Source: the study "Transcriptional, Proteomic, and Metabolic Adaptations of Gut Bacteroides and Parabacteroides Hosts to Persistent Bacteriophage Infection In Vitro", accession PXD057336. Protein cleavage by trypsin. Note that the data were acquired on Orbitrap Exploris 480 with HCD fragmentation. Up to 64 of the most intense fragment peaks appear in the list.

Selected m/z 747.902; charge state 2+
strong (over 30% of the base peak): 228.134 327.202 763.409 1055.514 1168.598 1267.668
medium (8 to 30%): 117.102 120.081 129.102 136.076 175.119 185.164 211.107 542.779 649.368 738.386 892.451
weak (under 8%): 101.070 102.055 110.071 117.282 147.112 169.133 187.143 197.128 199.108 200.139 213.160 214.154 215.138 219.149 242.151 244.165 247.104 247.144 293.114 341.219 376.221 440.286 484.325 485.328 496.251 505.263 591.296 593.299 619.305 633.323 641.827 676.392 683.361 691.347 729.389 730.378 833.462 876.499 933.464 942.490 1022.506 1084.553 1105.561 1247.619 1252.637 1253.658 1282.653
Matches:
1) VQVIYEPGLAYSR: 0.99
PTMs: none; Molecular formula: C69H107N17O20; Monoisotopic mass: 1493.7878 Da; Intensity explained: 69%; Cleavages seen: 7 of 12; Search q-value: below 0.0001; Order taken from the database: V1-Q2, P7-L9, A10-S12
Labelled peaks: b2 228.134, y9 1055.514, y7 763.409, y10 1168.598, y11 1267.668, b3 327.202, y8 892.451, b2-NH3 211.107, VI-CO internal 185.164, Y immonium 136.076, y1 175.119, a2 200.139, VI internal 213.160, b4 440.286, YE internal 293.114, QVI internal 341.219, y4 496.251, GLA internal 242.151, E immonium 102.055, Q immonium 101.070, VIYE internal 505.263, VIY internal 376.221